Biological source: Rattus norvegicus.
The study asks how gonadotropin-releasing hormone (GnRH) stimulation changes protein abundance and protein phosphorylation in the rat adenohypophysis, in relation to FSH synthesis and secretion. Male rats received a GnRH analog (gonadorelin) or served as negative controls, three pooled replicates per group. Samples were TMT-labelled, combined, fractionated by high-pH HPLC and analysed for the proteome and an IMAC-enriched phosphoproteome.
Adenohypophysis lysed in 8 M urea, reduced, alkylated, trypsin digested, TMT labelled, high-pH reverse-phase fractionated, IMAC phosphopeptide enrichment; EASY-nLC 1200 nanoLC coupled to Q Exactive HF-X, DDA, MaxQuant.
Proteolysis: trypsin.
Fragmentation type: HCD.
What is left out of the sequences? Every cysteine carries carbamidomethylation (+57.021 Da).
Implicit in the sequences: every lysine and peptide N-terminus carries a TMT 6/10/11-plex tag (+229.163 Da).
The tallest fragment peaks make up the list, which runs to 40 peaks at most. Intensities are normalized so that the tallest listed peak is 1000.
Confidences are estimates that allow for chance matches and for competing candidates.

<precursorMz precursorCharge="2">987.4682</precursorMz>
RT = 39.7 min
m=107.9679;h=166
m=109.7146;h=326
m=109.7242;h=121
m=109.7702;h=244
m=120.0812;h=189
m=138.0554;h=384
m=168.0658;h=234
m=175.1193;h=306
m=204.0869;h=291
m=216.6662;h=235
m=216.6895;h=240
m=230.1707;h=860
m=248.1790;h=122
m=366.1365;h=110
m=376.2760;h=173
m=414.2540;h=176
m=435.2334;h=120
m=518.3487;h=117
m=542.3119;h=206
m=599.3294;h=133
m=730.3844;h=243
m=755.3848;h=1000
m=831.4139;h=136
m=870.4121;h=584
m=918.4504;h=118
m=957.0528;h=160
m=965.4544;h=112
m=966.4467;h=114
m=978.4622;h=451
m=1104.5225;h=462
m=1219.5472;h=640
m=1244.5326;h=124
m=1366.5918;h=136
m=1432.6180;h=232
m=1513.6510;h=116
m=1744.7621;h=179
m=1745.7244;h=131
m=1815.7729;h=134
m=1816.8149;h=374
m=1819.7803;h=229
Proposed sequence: PSQGMTSADDFFQGTR - 99%
PTMs: only the fixed ones; Chemical formula: C81[13C]4H129N22[15N]O29S; Mass error: +3.4 ppm; Backbone bonds with an ion: 10 of 15
Fragment assignments:
175.1193 → y1 +R
755.3848 → y6
870.4121 → y7 +D
1244.5326 → y11
1432.6180 → y13 +GM
414.2540 → b2 +PS
542.3119 → b3 +Q
599.3294 → b4 +G
730.3844 → b5 +M
831.4139 → b6 +T
918.4504 → b7 +S
1104.5225 → b9 +AD
1219.5472 → b10 +D
1366.5918 → b11 +F
978.4622 → precursor-H2O 2+
120.0812 → imm(F)
230.1707 → whole tag